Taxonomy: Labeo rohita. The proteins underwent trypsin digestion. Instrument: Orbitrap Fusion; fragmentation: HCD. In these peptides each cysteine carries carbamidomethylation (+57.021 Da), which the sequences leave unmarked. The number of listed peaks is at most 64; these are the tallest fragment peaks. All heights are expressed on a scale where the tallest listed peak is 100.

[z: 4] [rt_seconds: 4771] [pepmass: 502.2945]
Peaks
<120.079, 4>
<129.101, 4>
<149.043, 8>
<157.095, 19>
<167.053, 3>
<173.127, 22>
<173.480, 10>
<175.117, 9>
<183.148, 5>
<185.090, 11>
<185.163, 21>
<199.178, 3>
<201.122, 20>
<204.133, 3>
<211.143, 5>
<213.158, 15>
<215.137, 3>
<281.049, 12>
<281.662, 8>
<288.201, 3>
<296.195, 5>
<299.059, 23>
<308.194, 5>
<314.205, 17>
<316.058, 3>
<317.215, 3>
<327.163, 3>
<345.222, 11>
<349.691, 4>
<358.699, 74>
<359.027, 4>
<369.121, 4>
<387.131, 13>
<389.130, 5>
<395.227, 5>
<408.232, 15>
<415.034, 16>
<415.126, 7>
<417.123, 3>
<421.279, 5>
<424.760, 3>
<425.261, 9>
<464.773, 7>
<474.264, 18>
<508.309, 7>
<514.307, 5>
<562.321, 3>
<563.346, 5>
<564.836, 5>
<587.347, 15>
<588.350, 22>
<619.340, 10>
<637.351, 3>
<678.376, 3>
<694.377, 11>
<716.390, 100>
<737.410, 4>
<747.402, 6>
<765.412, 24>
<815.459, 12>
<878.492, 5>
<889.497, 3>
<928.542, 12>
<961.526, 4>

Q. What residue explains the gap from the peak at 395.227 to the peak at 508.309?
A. The match is leucine or isoleucine (L/I): gap 113.082, residue mass 113.084.

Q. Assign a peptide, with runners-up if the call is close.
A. SPPLLEGALTVLVPGHHLR 99%

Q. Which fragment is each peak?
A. a2 = 157.095, internal-TV-CO = 173.127, y1 = 175.117, internal-PL-CO = 183.148, b2 = 185.090, internal-VL-CO = 185.163, internal-TV = 201.122, internal-PL = 211.143, internal-VL = 213.158, internal-LT = 215.137, y4++ = 281.662, y2 = 288.201, internal-LTV-H2O = 296.195, internal-PPL = 308.194, internal-LTV = 314.205, y6++ = 358.699, b4 = 395.227, y7++ = 408.232, internal-PPLL = 421.279, y3 = 425.261, y8++ = 464.773, b5 = 508.309, y9++ = 514.307, y4 = 562.321, y10++ = 564.836, y5 = 619.340, b6 = 637.351, b7 = 694.377, y6 = 716.390, a8 = 737.410, b8-H2O = 747.402, b8 = 765.412, y7 = 815.459, b9 = 878.492, y8 = 928.542, b10-H2O = 961.526